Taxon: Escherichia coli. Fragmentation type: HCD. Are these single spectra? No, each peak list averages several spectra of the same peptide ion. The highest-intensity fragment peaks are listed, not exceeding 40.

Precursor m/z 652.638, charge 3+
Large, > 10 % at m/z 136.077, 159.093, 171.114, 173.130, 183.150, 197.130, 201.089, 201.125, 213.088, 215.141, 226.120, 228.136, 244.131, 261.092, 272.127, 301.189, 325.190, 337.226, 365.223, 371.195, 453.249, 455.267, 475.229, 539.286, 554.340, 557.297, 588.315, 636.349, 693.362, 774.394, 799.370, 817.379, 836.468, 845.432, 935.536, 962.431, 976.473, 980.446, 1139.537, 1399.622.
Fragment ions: {"y4+": 475.229, "y5+": 588.315, "y6+": 774.394, "y7+": 845.432, "y8+": 976.473, "y9+": 1139.537, "y11+": 1399.622, "b2+": 201.125, "b6+": 557.297, "b8+": 817.379, "b9+": 980.446, "b6-H2O+": 539.286, "b8-H2O+": 799.370, "b9-H2O+": 962.431, "a2+": 173.130, "int VA": 171.114, "int AE": 201.089, "int LN": 228.136, "int ME": 261.092, "Imm-Y": 136.077, "Imm-W": 159.093}
Putative IDs:
- TVAEGVMEYMAWLNRDA, probability 0.99
Residues the ladder does not order: T1-V2, A3-V6, M7-E8, N14-A17